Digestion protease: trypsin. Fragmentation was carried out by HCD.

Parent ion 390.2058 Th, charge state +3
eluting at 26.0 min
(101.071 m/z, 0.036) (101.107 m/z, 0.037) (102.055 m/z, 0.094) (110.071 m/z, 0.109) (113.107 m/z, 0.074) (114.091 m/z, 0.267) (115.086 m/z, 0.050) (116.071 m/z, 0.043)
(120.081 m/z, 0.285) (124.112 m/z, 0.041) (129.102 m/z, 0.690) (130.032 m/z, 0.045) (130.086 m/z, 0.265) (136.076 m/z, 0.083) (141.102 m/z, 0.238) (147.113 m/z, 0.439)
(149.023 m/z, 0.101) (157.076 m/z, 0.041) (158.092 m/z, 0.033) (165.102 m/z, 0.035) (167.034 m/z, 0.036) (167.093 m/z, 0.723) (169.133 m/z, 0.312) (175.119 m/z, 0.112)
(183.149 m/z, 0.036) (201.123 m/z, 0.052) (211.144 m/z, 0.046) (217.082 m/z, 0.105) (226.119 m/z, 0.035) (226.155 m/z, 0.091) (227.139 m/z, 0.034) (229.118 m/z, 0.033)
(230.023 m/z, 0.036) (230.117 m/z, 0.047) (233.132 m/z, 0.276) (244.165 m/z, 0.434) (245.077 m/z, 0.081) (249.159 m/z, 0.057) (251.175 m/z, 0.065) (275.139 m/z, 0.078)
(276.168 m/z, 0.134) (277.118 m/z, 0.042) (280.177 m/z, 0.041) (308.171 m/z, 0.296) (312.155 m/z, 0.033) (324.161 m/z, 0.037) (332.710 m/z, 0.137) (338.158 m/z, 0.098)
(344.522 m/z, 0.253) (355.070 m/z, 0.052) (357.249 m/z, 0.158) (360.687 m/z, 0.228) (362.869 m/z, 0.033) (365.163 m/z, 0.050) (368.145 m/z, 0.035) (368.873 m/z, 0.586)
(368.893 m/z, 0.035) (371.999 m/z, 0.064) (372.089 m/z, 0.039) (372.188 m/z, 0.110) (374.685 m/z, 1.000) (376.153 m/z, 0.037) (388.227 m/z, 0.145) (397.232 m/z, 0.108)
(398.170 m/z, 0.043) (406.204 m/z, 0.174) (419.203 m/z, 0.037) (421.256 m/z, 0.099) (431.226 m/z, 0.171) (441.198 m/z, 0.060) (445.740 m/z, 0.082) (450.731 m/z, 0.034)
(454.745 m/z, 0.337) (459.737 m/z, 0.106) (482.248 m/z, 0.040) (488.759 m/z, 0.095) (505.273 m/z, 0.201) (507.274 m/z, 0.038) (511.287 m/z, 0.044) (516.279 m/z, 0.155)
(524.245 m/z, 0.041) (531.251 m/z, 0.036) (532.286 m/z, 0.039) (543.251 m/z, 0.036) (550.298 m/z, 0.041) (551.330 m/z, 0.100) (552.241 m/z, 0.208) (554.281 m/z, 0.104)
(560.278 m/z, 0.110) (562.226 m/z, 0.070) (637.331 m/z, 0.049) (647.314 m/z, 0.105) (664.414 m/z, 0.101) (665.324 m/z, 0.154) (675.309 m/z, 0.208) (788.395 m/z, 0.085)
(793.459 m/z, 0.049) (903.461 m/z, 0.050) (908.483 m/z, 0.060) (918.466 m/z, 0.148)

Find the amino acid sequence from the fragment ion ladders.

A neutral mass of 1167.596 Da follows from the precursor at m/z 390.2058 with charge 3+.

y ions read from the C-terminal end; the starting point is water plus a proton (19.018):
y1 147.113: +128.095 = K
y2 244.165: +97.052 = P
y3 357.249: +113.084 = L/I
y4 551.330: +194.081 = H(+57.02)
y5 664.414: +113.084 = L/I
y6 793.459: +129.045 = E
y7 908.483: +115.024 = D
Subtract the last y ion from the whole peptide (MH+): 260.12 = possibly L/I + M(+15.99), or P + Y

Result: {260.12}DELH(cam)LPK, incomplete where a mass is shown. L stands for leucine or isoleucine, which have the same mass.

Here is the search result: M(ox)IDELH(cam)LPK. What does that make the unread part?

- M(ox)I: calculated 260.119, observed 260.12
The peptide's calculated mass is 1167.596 Da.

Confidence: fairly high
What each peak is:
129.102,y1-H2O
368.873,p-CH4SO+++
147.113,y1
244.165,y2
454.745,y7++
233.132,a2
130.086,y1-NH3
552.241,internal DELH(cam)
357.249,y3
388.227,y6-H2O++
332.710,y5++
276.168,y4++
110.071,immonium H
397.232,y6++
554.281,b5-CH4SO
664.414,y5
551.330,y4
421.256,internal LH(cam)L
102.055,immonium E
226.155,y2-H2O
445.740,y7-H2O++
908.483,y7
441.198,b4-CH4SO
793.459,y6
511.287,y8++
550.298,internal ELH(cam)L
101.107,immonium K
376.153,b3
227.139,y2-NH3
312.155,b3-CH4SO